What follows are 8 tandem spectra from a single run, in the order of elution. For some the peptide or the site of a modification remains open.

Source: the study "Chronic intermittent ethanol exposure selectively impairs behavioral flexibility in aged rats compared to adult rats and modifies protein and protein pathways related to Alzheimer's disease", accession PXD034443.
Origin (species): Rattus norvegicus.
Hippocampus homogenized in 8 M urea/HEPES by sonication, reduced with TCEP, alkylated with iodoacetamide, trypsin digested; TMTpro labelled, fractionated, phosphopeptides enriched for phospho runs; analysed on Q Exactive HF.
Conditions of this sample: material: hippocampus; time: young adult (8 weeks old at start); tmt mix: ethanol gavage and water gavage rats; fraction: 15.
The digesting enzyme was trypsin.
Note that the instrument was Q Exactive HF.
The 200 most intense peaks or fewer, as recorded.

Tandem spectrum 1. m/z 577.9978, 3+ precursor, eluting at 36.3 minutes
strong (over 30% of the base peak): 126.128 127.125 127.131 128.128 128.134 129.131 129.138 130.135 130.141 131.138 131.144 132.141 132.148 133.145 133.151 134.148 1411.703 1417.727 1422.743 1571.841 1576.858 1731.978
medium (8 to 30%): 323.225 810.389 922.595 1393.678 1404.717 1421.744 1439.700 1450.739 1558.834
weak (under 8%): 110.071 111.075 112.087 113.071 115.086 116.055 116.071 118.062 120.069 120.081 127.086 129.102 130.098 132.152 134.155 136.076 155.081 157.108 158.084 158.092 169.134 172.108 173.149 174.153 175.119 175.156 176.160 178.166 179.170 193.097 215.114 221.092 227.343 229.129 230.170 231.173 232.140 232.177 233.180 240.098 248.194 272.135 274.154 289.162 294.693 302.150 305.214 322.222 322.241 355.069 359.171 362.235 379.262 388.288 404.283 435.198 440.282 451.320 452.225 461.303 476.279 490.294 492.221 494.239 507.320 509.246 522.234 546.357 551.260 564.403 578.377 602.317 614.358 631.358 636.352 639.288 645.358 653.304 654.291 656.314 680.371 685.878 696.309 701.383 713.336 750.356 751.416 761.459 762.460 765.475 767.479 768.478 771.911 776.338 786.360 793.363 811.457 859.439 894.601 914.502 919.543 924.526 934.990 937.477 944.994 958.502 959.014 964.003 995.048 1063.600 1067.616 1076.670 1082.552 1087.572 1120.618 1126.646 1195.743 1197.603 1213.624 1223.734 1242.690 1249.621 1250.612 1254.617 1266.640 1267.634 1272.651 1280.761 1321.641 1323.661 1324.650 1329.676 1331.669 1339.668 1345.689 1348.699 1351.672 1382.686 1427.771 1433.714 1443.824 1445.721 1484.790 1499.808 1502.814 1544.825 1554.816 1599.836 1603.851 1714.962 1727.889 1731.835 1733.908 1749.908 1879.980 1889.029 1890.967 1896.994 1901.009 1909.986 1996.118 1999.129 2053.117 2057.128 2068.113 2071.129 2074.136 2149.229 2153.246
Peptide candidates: {"(+304.21)-GQK(+304.21)PGFGYGGR": 0.90}
Elemental formula: C66[13C]14H124N18[15N]4O20
Theoretical neutral mass: 1730.9713 Da
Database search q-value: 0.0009
Cleavage: one end was not made by the enzyme
Identified fragments:
133.151,tag reporter
127.125,tag reporter
126.128,tag reporter
127.131,tag reporter
130.141,tag reporter
1731.978,parent
132.148,tag reporter
129.138,tag reporter
130.135,tag reporter
132.141,tag reporter
133.145,tag reporter
128.134,tag reporter
131.138,tag reporter
129.131,tag reporter
128.128,tag reporter
131.144,tag reporter
134.148,tag reporter
810.389,y8
922.595,b3
175.119,y1
305.214,cleaved tag
793.363,y8-NH3
1280.761,b7
490.294,b2
894.601,a3
509.246,y5
158.092,y1-NH3
136.076,Imm-Y
1242.690,y9
1223.734,b6
362.235,b1
713.336,y7
1076.670,b5
272.135,y3-NH3
656.314,y6
112.087,Imm-R-NH3
120.081,Imm-F
289.162,y3
1195.743,a6
1443.824,b8
452.225,y4
492.221,y5-NH3
157.108,y1-H2O
435.198,y4-NH3
215.114,y2-NH3
134.155,tag reporter
685.878,y10++
132.152,tag reporter
232.140,y2
696.309,y7-NH3
639.288,y6-NH3

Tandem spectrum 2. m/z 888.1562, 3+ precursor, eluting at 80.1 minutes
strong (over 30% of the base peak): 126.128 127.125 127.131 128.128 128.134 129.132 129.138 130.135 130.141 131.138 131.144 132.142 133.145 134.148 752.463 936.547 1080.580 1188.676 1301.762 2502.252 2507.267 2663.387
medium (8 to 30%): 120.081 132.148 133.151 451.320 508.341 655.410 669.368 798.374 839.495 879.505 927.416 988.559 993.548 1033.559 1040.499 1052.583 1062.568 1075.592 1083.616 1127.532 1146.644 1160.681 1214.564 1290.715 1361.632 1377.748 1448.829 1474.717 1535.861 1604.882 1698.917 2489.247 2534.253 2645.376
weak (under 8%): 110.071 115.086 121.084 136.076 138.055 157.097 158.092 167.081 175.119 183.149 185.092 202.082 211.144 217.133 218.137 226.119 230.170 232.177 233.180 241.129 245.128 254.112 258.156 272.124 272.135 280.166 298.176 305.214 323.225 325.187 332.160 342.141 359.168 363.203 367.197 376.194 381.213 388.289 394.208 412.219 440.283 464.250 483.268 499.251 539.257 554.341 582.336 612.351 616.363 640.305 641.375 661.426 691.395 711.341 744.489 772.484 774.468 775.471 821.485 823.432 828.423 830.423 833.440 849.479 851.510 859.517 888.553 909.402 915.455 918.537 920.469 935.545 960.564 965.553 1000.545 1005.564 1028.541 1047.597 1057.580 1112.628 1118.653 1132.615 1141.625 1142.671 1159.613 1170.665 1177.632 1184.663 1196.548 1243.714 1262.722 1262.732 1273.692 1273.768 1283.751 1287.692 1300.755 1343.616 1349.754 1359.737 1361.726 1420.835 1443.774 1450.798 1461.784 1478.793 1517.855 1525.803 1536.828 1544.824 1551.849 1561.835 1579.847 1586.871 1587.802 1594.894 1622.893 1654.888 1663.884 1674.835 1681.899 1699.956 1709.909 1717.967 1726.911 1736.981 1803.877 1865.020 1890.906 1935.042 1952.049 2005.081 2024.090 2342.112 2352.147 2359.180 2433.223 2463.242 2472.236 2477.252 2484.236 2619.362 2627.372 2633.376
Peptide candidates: {"TRPGAVSPLNSPLSTTFPSPFGK(+304.21)": 0.99}
Elemental formula: C115[13C]7H193N29[15N]2O35
Theoretical neutral mass: 2661.4451 Da
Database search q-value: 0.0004
Identified fragments:
752.463,y4
936.547,y6
126.128,tag reporter
127.125,tag reporter
128.128,tag reporter
128.134,tag reporter
127.131,tag reporter
129.132,tag reporter
130.141,tag reporter
131.144,tag reporter
130.135,tag reporter
133.145,tag reporter
129.138,tag reporter
131.138,tag reporter
1080.580,b11
134.148,tag reporter
132.142,tag reporter
508.341,y2
132.148,tag reporter
133.151,tag reporter
839.495,y5
655.410,y3
1290.715,b13
1062.568,b11-H2O
993.548,b10
669.368,b7
1083.616,y7
1698.917,a17
120.081,Imm-F
1052.583,a11
879.505,b9
1377.748,b14
451.320,y1
1561.835,b16-H2O
1177.632,b12
298.176,int(SPL)
1726.911,b17
1262.722,a13
582.336,b6
305.214,cleaved tag
241.129,b2-NH3
1159.613,b12-H2O
258.156,b2
412.219,int(SPLN)
1579.847,b16
1551.849,a16
918.537,y6-H2O
325.187,int(PLN)
1359.737,b14-H2O
851.510,a9
280.166,int(SPL-H2O)
332.160,int(FPS)
1273.692,b13-NH3
1450.798,a15
821.485,y5-H2O
226.119,int(PGA)
1184.663,y8
965.553,a10
1349.754,a14
554.341,a6
1478.793,b15
483.268,b5
121.084,Imm-F isotope
641.375,a7

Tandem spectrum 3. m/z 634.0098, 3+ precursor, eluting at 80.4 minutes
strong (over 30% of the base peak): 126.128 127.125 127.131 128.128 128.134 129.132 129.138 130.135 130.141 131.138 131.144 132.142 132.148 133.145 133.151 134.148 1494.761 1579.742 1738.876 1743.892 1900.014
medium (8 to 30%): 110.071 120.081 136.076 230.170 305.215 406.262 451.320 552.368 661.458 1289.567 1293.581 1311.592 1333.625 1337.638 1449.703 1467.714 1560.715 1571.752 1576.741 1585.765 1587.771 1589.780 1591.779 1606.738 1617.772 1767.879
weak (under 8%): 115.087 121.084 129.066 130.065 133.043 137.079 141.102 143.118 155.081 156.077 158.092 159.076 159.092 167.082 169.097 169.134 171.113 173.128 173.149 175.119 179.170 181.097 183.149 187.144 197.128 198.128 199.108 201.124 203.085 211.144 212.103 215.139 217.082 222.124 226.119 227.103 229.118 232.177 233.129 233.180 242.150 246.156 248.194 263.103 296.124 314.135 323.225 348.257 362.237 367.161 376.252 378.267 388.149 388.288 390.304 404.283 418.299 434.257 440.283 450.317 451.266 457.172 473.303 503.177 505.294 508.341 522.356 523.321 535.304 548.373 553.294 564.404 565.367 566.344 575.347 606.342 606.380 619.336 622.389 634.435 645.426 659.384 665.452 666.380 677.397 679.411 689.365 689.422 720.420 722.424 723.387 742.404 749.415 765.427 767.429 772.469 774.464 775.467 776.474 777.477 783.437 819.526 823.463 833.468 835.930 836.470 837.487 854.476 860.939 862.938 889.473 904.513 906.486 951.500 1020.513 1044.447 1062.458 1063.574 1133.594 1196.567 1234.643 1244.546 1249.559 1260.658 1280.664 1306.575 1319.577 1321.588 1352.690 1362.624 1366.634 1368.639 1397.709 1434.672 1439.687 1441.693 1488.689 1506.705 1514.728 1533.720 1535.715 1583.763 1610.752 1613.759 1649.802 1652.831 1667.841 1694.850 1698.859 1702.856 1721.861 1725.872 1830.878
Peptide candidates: {"(+304.21)-TPYTIMFGPDK(+304.21) with a sodium ion in place of a proton (+21.982 Da) (unlocalised)": 0.40}
Identified fragments:
1900.014,parent
133.145,tag reporter
132.148,tag reporter
128.128,tag reporter
126.128,tag reporter
127.125,tag reporter
133.151,tag reporter
129.138,tag reporter
130.135,tag reporter
131.144,tag reporter
128.134,tag reporter
131.138,tag reporter
130.141,tag reporter
132.142,tag reporter
134.148,tag reporter
127.131,tag reporter
129.132,tag reporter
1494.761,y10
451.320,y1
120.081,Imm-F
406.262,b1
1449.703,b10
136.076,Imm-Y
305.215,cleaved tag
378.267,a1
1020.513,y6
889.473,y5
1234.643,y8
767.429,b4
1133.594,y7
742.404,y4
749.415,b4-H2O
1397.709,y9
121.084,Imm-F isotope
666.380,b3
137.079,Imm-Y isotope

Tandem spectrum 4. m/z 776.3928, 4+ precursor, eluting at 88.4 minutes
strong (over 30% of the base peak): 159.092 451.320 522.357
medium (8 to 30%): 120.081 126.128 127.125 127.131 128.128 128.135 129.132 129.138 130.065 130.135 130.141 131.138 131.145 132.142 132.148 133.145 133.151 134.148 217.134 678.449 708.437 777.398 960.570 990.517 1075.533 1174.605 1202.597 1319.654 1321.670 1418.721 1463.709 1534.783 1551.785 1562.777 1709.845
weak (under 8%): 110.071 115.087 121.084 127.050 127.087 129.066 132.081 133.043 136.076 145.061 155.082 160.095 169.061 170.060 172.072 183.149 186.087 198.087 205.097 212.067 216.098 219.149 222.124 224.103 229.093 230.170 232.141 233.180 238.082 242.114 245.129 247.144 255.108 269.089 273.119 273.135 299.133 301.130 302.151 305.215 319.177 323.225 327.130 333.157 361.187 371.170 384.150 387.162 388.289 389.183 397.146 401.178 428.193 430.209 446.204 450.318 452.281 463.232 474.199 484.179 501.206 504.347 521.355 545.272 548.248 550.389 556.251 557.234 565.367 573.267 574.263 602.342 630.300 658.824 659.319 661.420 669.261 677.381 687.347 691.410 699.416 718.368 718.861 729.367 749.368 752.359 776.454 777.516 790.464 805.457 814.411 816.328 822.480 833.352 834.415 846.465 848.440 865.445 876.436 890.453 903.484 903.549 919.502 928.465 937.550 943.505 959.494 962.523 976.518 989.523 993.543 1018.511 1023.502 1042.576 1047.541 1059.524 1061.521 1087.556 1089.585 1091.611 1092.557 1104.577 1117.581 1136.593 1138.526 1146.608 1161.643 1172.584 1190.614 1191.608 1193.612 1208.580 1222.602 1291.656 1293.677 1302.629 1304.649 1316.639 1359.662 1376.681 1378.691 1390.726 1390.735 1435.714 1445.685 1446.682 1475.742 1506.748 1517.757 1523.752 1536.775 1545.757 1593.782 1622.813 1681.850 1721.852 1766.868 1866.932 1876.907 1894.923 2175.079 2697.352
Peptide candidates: {"SGPFGQIFRPDNFVFGQSGAGNNWAK(+304.21)": 0.99}
Elemental formula: C136[13C]7H205N37[15N]2O39
Theoretical neutral mass: 3101.5432 Da
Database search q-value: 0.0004
Identified fragments:
522.357,y2
451.320,y1
159.092,Imm-W
120.081,Imm-F
1463.709,b13
1562.777,b14
708.437,y3
990.517,b9
131.138,tag reporter
127.131,tag reporter
128.128,tag reporter
128.135,tag reporter
126.128,tag reporter
129.138,tag reporter
132.148,tag reporter
129.132,tag reporter
131.145,tag reporter
130.141,tag reporter
217.134,int(PF-CO)
132.142,tag reporter
1551.785,parent++
127.125,tag reporter
130.135,tag reporter
1534.783,a14
1174.605,a11
134.148,tag reporter
1202.597,b11
133.151,tag reporter
1709.845,b15
133.145,tag reporter
242.114,b3
361.187,a4
1316.639,b12
691.410,y3-NH3
822.480,y4
446.204,b5
1435.714,a13
305.215,cleaved tag
658.824,b12++
1376.681,y11-NH3
273.135,int(NW-CO)
333.157,int(FGQ)
255.108,int(GQS-H2O)
1681.850,a15
574.263,b6
327.130,int(PDN)
430.209,int(PFGQ)
186.087,int(GQ)
1766.868,b16
1545.757,b14-NH3
976.518,y6-NH3
805.457,y4-NH3
160.095,Imm-W isotope
302.151,int(GPF)
245.129,int(PF)
216.098,int(QS)
474.199,int(PDNF)
687.347,b7
273.119,int(GQS)
129.066,int(GA)
1104.577,y8-NH3
428.193,b5-H2O
145.061,b2
1445.685,b13-H2O
205.097,int(FG)
155.082,int(GP)
1622.813,y13-NH3
993.543,y6
1523.752,y12-NH3
371.170,b4-H2O
389.183,b4
557.234,b6-NH3
556.251,b6-H2O
198.087,int(QS-H2O)
172.072,int(GN)
1191.608,y9-NH3
962.523,a9
127.087,int(GP-CO)
1894.923,b17
301.130,int(NW)
1446.682,b13-H2O isotope
2697.352,y22-NH3
1190.614,y9-H2O
219.149,int(FV-CO)
573.267,int(PDNFV)
659.319,b12++ isotope
834.415,b8
1876.907,b17-H2O
229.093,int(NN)
224.103,b3-H2O
121.084,Imm-F isotope
247.144,int(FV)
504.347,y2-H2O
919.502,y5-NH3
1866.932,a17

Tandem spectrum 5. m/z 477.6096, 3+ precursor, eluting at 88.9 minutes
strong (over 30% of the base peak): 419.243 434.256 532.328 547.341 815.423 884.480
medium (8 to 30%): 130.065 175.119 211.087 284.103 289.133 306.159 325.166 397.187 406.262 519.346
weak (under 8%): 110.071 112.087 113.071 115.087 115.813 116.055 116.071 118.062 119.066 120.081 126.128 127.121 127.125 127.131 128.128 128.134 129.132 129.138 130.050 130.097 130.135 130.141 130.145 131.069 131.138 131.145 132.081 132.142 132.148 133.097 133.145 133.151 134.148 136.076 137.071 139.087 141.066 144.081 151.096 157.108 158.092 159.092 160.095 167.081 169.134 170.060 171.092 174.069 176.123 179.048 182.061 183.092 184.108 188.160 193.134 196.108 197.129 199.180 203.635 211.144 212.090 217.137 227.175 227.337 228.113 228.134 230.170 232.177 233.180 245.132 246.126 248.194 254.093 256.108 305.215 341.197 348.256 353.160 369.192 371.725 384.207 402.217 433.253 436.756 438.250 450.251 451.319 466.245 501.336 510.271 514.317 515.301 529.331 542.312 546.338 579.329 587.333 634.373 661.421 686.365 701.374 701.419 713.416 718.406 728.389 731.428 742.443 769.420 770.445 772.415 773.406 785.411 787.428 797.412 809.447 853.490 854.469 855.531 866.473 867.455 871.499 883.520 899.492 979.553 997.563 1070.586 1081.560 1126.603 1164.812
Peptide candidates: {"(+304.21)-ELPS(-18.01)WILMR": 0.90}
Elemental formula: C61[13C]7H108N14[15N]2O15S
Theoretical neutral mass: 1429.8076 Da
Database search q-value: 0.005
Identified fragments:
434.256,b1
547.341,b2
419.243,y3
532.328,y4
884.480,y7
175.119,y1
406.262,a1
519.346,a2
289.133,y2-NH3
306.159,y2
127.125,tag reporter
131.138,tag reporter
132.148,tag reporter
305.215,cleaved tag
130.135,tag reporter
128.134,tag reporter
133.151,tag reporter
133.145,tag reporter
131.145,tag reporter
126.128,tag reporter
129.132,tag reporter
402.217,y3-NH3
130.141,tag reporter
787.428,y6
132.142,tag reporter
128.128,tag reporter
129.138,tag reporter
134.148,tag reporter
127.131,tag reporter
217.137,int(LM-CO)
158.092,y1-NH3
256.108,int(S(-18.01)W)
159.092,Imm-W
871.499,a5
713.416,b4
369.192,int(S(-18.01)WI)
245.132,int(LM)
718.406,y5
227.175,int(IL)
899.492,b5
529.331,b2-H2O
199.180,int(IL-CO)
353.160,int(PS(-18.01)W)
112.087,Imm-R-NH3
515.301,y4-NH3
466.245,int(LPS(-18.01)W)
867.455,y7-NH3
211.144,int(LP)
157.108,y1-H2O
997.563,y8
228.113,int(S(-18.01)W-CO)
866.473,y7-H2O
167.081,int(PS(-18.01))
514.317,y4-H2O
176.123,y1 isotope
130.145,tag reporter
769.420,y6-H2O
979.553,y8-H2O
701.374,y5-NH3
579.329,int(PS(-18.01)WIL)
127.121,tag reporter
139.087,int(PS(-18.01)-CO)
160.095,Imm-W isotope

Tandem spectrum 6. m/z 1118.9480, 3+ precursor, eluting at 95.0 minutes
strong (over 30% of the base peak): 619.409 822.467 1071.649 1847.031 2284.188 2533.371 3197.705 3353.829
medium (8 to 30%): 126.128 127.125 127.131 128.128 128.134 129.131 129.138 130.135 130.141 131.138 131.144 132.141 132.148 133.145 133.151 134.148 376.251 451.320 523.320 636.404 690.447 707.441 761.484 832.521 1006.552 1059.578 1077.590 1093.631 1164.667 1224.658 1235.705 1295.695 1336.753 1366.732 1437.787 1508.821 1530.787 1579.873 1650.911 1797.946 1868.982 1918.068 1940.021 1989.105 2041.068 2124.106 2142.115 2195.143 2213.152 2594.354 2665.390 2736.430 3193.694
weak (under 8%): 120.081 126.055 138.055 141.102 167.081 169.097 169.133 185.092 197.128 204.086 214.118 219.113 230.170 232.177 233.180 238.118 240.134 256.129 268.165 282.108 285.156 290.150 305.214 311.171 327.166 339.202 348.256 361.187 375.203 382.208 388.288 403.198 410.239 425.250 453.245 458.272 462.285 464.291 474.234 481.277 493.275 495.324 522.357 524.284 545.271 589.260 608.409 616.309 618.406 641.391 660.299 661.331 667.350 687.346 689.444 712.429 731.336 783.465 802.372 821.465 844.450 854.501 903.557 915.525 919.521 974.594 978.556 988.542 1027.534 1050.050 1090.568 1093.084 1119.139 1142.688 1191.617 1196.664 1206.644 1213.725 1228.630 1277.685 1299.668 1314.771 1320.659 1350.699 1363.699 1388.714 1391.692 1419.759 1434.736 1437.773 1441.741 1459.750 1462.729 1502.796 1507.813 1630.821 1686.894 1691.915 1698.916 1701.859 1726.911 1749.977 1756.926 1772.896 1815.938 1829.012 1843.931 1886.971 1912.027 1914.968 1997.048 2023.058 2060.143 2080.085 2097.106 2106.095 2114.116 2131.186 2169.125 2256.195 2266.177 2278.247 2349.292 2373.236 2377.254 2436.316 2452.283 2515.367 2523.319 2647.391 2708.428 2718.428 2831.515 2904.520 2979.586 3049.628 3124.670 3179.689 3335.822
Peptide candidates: not identified

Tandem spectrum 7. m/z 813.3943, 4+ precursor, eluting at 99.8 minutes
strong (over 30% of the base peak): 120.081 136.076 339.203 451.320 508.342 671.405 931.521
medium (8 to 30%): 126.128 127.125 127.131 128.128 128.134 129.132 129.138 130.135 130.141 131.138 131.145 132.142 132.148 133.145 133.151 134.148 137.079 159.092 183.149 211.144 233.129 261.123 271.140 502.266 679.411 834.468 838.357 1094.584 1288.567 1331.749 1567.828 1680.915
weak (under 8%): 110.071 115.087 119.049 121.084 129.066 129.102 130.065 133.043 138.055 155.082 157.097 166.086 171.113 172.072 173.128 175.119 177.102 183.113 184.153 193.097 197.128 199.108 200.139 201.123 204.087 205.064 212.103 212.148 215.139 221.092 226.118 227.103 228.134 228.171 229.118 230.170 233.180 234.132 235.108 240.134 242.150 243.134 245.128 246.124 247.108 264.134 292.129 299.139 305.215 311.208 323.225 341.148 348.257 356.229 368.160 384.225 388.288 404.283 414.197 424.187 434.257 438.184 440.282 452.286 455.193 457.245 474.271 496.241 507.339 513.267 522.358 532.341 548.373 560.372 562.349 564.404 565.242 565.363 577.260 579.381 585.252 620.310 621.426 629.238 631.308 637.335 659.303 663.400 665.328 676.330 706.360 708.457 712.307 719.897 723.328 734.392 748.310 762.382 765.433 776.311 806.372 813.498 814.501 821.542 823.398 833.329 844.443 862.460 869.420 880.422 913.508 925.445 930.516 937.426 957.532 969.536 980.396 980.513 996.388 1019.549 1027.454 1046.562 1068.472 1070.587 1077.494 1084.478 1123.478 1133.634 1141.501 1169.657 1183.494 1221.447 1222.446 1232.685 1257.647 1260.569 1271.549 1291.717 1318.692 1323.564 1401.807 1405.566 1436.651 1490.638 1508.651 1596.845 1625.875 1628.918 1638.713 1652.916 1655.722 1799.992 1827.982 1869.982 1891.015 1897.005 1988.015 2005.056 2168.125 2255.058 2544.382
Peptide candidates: {"VGNIEYFGM(+15.99)GGFYGFPLQYYPYYGK(+304.21)": 0.99}
Elemental formula: C153[13C]7H213N29[15N]2O40S
Theoretical neutral mass: 3249.5482 Da
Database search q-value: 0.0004
Identified fragments:
136.076,Imm-Y
931.521,y5
120.081,Imm-F
508.342,y2
671.405,y3
339.203,int(PLQ)
451.320,y1
132.148,tag reporter
131.138,tag reporter
233.129,int(YP-CO)
128.134,tag reporter
834.468,y4
127.131,tag reporter
126.128,tag reporter
129.132,tag reporter
130.135,tag reporter
129.138,tag reporter
127.125,tag reporter
132.142,tag reporter
1094.584,y6
130.141,tag reporter
128.128,tag reporter
131.145,tag reporter
133.145,tag reporter
133.151,tag reporter
502.266,int(PLQY)
134.148,tag reporter
261.123,int(YP)
183.149,int(PL-CO)
271.140,b3
211.144,int(PL)
137.079,Imm-Y isotope
1288.567,b12
305.215,cleaved tag
1141.501,b11
665.328,int(PLQYY)
1257.647,y7
424.187,int(YYP)
676.330,b6
356.229,a4
121.084,Imm-F isotope
1508.651,b14
513.267,b5
1655.722,b15
242.150,int(LQ)
823.398,b7
806.372,b7-NH3
292.129,int(QY)
880.422,b8
1027.454,b9
264.134,int(QY-CO)
234.132,int(YP-CO) isotope
228.134,int(NI)
200.139,int(NI-CO)
1123.478,b11-H2O
659.303,b6-NH3
414.197,int(GNIE)
455.193,int(QYY)
368.160,int(YFG)
1490.638,b14-H2O
157.097,b2
384.225,b4
221.092,int(YG)
205.064,int(GM(+15.99))
1084.478,b10
243.134,int(IE)
1260.569,a12
172.072,int(GN)
762.382,int(PLQYYP)
496.241,b5-NH3
193.097,int(YG-CO)
245.128,int(FP)
1271.549,b12-NH3
184.153,int(PL-CO) isotope
1077.494,b11-CH4SO
215.139,int(IE-CO)
212.148,int(PL) isotope

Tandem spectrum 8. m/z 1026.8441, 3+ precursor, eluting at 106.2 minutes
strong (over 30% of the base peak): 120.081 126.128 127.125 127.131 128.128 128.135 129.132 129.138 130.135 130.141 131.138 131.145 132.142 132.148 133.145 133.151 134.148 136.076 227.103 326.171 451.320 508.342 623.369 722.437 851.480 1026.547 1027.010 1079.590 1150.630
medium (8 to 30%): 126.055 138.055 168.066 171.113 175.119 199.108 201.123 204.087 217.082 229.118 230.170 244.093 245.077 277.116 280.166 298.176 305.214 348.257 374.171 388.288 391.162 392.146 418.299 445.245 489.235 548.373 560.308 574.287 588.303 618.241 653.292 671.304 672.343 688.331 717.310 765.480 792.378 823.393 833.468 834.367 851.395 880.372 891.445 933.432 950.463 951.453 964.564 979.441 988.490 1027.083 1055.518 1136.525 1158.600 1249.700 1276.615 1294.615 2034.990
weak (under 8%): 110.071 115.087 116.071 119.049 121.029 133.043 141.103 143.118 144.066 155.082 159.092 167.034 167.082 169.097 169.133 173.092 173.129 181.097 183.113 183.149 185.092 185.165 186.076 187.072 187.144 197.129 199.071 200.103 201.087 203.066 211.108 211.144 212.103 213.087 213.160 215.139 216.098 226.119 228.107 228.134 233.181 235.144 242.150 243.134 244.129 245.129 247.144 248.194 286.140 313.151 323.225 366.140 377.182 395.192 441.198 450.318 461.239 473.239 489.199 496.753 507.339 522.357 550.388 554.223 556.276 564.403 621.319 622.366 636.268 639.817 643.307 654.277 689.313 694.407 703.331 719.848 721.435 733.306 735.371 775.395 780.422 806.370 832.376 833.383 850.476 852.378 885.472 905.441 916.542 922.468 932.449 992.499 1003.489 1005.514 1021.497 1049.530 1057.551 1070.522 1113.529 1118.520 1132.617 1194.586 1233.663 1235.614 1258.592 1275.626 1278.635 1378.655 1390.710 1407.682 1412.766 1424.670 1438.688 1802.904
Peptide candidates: {"DEFPEVYVPTVFENYVADIEVDGK(+304.21)": 0.99}
Elemental formula: C136[13C]7H209N27[15N]2O46
Theoretical neutral mass: 3077.5082 Da
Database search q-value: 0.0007
Identified fragments:
623.369,y3
508.342,y2
851.480,y5
722.437,y4
451.320,y1
132.148,tag reporter
131.138,tag reporter
129.138,tag reporter
126.128,tag reporter
1150.630,y8
127.131,tag reporter
326.171,int(PEV)
120.081,Imm-F
129.132,tag reporter
130.141,tag reporter
127.125,tag reporter
128.128,tag reporter
131.145,tag reporter
128.135,tag reporter
227.103,int(PE)
132.142,tag reporter
130.135,tag reporter
136.076,Imm-Y
134.148,tag reporter
133.145,tag reporter
133.151,tag reporter
1079.590,y7
245.077,b2
979.441,b8
588.303,int(PEVYV)
717.310,b6
489.235,int(PEVY)
1249.700,y9
880.372,b7
298.176,int(VPT)
964.564,y6
201.123,int(TV)
688.331,int(PTVFEN)
277.116,int(EF)
574.287,int(PTVFE)
305.214,cleaved tag
199.108,int(PT)
280.166,int(VPT-H2O)
391.162,int(FEN)
833.468,y5-H2O
392.146,b3
217.082,a2
445.245,int(PTVF)
229.118,int(EV)
951.453,a8
374.171,int(EFP)
618.241,b5
171.113,int(VA)
244.093,int(EN)
1276.615,b11
689.313,a6
181.097,int(PT-H2O)
461.239,int(YVPT)
852.378,a7
286.140,int(VAD)
473.239,int(FPEV)
183.113,int(TV-H2O)
243.134,int(IE)
169.133,int(VP-CO)
554.223,int(FENY)
1412.766,y10
197.129,int(VP)
377.182,int(NYV)
215.139,int(IE-CO)
245.129,int(FP)
489.199,b4
1132.617,y8-H2O
216.098,int(EN-CO)
143.118,int(VA-CO)
247.144,int(VF)
187.072,int(AD)
1258.592,b11-H2O
173.129,int(TV-CO)
228.107,int(PE) isotope
211.108,int(EV-H2O)
1802.904,y13